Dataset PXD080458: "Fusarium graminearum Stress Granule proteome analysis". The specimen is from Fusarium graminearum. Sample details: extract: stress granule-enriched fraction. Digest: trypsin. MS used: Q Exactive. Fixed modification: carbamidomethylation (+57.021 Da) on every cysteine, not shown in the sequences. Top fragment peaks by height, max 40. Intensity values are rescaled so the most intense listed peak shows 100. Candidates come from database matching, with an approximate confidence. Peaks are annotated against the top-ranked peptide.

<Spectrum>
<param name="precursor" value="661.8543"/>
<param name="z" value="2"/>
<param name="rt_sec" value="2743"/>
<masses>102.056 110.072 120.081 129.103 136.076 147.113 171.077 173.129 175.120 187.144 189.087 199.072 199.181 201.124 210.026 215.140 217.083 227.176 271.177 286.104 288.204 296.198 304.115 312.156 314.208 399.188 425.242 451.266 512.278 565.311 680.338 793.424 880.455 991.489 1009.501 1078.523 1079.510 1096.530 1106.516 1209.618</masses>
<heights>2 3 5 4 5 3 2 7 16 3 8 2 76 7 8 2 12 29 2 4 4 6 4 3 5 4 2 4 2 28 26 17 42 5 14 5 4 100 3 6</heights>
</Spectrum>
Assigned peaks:
y1 +R	175.12
y2 +I	288.20
y3 +Y	451.27
y4 +N	565.31
y5 +D	680.34
y6 +I	793.42
y7 +S	880.46
y8 +E	1009.50
y9 +S	1096.53
y10 +L	1209.62
b2 +LL	227.18
b3 +S	314.21
y2-17	271.18
y8-18	991.49
y9-18	1078.52
y9-17	1079.51
b3-18	296.20
b4-18	425.24
b5-18	512.28
a2	199.18
int(LS-28)	173.13
int(SE-28)	189.09
int(SE-18)	199.07
int(LS)	201.12
int(SE)	217.08
int(SES-18)	286.10
int(SES)	304.12
immonium E	102.06
immonium Y	136.08
Top hit: LLSESIDNYIR (prob. 99%)
Modified residues: none
Chemical formula: C58H95N15O20
Calculated monoisotopic mass: 1321.6878 Da
Intensity explained: 92%
Backbone bonds with an ion: 10 of 10
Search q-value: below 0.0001
Neutral mass: 1321.694 Da
Order not shown by the fragments: none